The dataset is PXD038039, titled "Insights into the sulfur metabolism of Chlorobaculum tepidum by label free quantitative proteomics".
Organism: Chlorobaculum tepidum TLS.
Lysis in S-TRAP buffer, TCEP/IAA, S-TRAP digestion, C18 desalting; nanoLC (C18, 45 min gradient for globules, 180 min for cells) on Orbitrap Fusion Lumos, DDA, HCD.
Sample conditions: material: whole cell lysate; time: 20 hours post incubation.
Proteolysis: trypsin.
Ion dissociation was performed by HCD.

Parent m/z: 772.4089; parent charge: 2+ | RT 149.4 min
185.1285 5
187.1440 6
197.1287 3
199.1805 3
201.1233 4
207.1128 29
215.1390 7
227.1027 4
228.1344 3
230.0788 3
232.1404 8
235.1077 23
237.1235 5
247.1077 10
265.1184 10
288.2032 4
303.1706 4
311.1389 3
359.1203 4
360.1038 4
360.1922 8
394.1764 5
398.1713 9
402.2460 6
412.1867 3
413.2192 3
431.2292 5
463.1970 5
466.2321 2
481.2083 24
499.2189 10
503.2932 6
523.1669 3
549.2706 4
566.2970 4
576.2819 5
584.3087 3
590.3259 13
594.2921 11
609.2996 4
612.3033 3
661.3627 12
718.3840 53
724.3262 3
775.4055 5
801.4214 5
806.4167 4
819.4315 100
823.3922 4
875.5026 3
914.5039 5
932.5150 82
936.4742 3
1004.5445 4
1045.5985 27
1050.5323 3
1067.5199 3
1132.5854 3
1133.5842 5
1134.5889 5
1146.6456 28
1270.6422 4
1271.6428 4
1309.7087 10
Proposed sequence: SFYTLITGASTGIGR (99%)
Elemental formula: C69H110N18O22
Calculated monoisotopic mass: 1542.8042 Da
Explained intensity: 81%
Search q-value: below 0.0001
Order not fixed by the main ion series: S1-F2, G12-I13, G14-R15
Fragment ions:
187.1440 TL-CO internal
197.1287 TL-H2O internal
207.1128 a2+
215.1390 TL internal
228.1344 GIG internal
232.1404 y2+
235.1077 b2+
237.1235 YT-CO internal
247.1077 YT-H2O internal
265.1184 YT internal
311.1389 FY internal
394.1764 FYT-H2O internal
398.1713 b3+
402.2460 y4+
412.1867 FYT internal
481.2083 b4-H2O+
499.2189 b4+
503.2932 y5+
584.3087 a5+
590.3259 y6+
594.2921 b5-H2O+
612.3033 b5+
661.3627 y7+
718.3840 y8+
801.4214 y9-H2O+
819.4315 y9+
914.5039 y10-H2O+
932.5150 y10+
936.4742 b9-H2O+
1045.5985 y11+
1146.6456 y12+
1309.7087 y13+